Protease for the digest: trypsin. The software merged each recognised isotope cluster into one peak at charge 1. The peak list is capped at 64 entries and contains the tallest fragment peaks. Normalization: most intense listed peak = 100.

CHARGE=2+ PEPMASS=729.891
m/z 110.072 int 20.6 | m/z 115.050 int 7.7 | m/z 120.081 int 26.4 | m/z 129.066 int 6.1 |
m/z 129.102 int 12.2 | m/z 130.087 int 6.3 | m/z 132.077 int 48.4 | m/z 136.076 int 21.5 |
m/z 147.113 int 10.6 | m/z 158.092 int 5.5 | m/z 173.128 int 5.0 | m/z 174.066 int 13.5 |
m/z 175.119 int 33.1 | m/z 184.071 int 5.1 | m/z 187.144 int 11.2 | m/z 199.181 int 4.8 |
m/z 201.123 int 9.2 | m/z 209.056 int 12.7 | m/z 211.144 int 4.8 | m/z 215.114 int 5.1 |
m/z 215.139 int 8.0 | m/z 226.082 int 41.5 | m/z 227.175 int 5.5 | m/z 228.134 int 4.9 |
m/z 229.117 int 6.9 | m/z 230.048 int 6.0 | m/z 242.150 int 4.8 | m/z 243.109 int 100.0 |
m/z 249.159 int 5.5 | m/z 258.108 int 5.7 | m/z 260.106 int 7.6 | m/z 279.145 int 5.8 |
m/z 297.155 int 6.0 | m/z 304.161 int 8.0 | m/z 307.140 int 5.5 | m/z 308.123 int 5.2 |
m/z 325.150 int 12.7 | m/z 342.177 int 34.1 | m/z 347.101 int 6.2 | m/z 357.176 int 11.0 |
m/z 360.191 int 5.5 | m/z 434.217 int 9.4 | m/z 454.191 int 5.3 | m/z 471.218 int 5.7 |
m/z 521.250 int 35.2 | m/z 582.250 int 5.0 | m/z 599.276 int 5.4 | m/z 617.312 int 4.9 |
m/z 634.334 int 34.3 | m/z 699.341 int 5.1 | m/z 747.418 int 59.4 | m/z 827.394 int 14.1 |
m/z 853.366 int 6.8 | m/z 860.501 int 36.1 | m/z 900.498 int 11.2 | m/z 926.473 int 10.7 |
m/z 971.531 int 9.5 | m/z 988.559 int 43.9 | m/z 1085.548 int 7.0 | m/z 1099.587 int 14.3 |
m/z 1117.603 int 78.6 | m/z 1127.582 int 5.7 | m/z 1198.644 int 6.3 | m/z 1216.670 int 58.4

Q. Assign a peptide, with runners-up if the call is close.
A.
1. NQVEQILLSC(+57.02)VR: 99%

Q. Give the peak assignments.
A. 175.119 [y1], 434.217 [y3], 521.250 [y4], 634.334 [y5], 747.418 [y6], 860.501 [y7], 988.559 [y8], 1117.603 [y9], 1216.670 [y10], 243.109 [b2], 342.177 [b3], 471.218 [b4], 599.276 [b5], 158.092 [y1-NH3], 617.312 [y5-NH3], 971.531 [y8-NH3], 1099.587 [y9-H2O], 226.082 [b2-NH3], 325.150 [b3-NH3], 454.191 [b4-NH3], 582.250 [b5-NH3], 215.114 [a2], 173.128 [internal LS-CO], 199.181 [internal IL-CO], 201.123 [internal LS], 227.175 [internal IL], 228.134 [internal QV], 229.117 [internal VE], 242.150 [internal QI], 258.108 [internal EQ], 260.106 [internal C(+57.02)V], 357.176 [internal QVE]

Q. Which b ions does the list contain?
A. b2, b3, b4 and b5.

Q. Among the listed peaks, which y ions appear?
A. y1, y3, y4, y5, y6, y7, y8, y9 and y10.